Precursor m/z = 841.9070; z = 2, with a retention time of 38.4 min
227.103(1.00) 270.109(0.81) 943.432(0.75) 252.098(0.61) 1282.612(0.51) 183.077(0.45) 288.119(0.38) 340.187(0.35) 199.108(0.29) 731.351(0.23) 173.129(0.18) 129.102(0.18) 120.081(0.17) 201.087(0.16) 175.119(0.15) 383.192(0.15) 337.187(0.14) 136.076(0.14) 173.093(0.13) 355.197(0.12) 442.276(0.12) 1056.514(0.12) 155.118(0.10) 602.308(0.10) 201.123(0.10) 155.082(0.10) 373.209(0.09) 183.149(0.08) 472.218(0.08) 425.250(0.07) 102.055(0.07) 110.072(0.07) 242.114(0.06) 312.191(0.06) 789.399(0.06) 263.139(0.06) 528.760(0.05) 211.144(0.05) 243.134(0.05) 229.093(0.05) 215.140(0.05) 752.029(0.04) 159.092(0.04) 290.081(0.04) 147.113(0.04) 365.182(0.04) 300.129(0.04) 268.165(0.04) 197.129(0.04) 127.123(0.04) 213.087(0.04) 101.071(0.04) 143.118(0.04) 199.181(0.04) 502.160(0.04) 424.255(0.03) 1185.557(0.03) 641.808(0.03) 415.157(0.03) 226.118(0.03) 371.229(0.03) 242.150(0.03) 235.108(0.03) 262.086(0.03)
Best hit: EASIPEIPDEC(cam)PGIR, 99%
Modifications: carbamidomethylation on C11; Elemental formula: C71H115N19O26S; Monoisotopic mass: 1681.7981 Da; Mass error: +0.8 ppm; Matched intensity: 73%; Neutral mass: 1681.799 Da; Residues the ladder does not order: E1-A2, P8-D9, P12-I14
Ions assigned:
a1: 102.055
internal PG: 155.082
a2: 173.093
internal SI-CO: 173.129
y1: 175.119
b2-H2O: 183.077
internal IP-CO: 183.149
internal PE-CO: 199.108
b2: 201.087
internal SI: 201.123
internal IP: 211.144
internal PD: 213.087
internal EI-CO: 215.140
internal PE: 227.103
internal EI: 243.134
internal EC(cam)-CO: 262.086
internal PGI: 268.165
b3-H2O: 270.109
b3: 288.119
internal EC(cam): 290.081
internal IPE: 340.187
b4-H2O: 383.192
y4-NH3: 425.250
y4: 442.276
y8²⁺: 472.218
internal PDEC(cam): 502.160
y9²⁺: 528.760
y5: 602.308
y11²⁺: 641.808
y6: 731.351
y8: 943.432
y9: 1056.514
y10: 1185.557
y11: 1282.612

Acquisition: Organism: Macrostomum lignano. The sample: strain: DV1. Enzyme used for proteolysis: trypsin. Measured on Q Exactive (HCD).